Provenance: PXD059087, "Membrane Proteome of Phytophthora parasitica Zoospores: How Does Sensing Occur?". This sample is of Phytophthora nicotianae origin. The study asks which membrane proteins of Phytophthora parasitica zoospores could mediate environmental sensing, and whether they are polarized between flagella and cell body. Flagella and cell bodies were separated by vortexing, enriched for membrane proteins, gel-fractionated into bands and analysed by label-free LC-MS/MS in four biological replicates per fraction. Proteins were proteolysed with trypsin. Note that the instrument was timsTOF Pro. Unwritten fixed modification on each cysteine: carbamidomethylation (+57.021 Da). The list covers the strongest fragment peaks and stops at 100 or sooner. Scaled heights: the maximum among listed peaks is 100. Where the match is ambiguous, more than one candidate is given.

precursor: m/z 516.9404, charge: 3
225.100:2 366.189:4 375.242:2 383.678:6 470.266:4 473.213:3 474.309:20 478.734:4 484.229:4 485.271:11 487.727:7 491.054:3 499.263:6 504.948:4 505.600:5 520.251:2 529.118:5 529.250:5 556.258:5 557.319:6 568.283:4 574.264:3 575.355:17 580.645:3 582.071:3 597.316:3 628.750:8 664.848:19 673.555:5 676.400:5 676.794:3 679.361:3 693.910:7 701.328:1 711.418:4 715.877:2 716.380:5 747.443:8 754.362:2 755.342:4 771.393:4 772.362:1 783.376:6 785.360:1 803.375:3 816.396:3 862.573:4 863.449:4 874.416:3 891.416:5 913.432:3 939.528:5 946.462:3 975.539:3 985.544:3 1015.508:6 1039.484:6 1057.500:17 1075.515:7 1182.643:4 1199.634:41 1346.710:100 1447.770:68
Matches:
  TTFSHLDATTVLSR | 0.99
Chemical formula: C67H109N19O23
Calculated monoisotopic mass: 1547.7944 Da
Share of listed intensity explained: 65%
Observed mass: 1547.799 Da
Order not fixed by the main ion series: S4-H5, L6-D7, L12-R14
Peak annotations:
mz,ion
225.10,int SH
375.24,y3
473.21,int TFSH
474.31,y4
478.73,b9-H2O 2+
487.73,b9 2+
529.25,b10-H2O 2+
556.26,b5-H2O
574.26,b5
575.36,y5
664.85,y12-H2O 2+
676.40,y6
715.88,y13-NH3 2+
747.44,y7
975.54,y9
1057.50,b10-H2O
1075.52,b10
1199.63,y11
1346.71,y12
1447.77,y13